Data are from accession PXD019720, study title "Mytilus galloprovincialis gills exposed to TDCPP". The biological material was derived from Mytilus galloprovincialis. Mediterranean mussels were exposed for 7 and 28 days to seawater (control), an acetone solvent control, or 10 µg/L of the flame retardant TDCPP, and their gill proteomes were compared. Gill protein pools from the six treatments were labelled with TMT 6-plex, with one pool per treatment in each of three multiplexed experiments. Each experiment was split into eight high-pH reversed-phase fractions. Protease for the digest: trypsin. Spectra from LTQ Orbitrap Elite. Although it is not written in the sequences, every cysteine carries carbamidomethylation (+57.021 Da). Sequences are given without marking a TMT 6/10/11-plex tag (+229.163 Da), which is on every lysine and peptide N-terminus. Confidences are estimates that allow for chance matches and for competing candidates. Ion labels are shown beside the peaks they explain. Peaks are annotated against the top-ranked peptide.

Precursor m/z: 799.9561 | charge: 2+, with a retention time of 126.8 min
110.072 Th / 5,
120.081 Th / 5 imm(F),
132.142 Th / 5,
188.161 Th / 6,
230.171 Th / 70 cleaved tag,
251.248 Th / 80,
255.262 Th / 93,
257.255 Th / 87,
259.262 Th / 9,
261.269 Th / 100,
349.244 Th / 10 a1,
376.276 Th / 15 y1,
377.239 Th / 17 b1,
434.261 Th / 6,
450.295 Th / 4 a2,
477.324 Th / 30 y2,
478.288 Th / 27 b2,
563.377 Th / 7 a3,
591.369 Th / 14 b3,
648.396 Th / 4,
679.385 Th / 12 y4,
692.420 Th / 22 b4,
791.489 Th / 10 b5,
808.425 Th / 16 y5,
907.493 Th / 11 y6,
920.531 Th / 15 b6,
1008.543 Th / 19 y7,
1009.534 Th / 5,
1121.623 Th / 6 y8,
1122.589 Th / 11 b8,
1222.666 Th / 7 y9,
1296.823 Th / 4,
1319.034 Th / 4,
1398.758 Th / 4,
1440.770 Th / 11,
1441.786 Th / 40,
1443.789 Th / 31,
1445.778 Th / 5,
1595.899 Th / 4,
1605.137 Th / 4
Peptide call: FTITVESDTK 99%
PTMs: only the fixed ones; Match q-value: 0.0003; From protein: Uncharacterized protein (MGAL_10B091240, A0A8B6BMA1); Observed mass: 1597.898 Da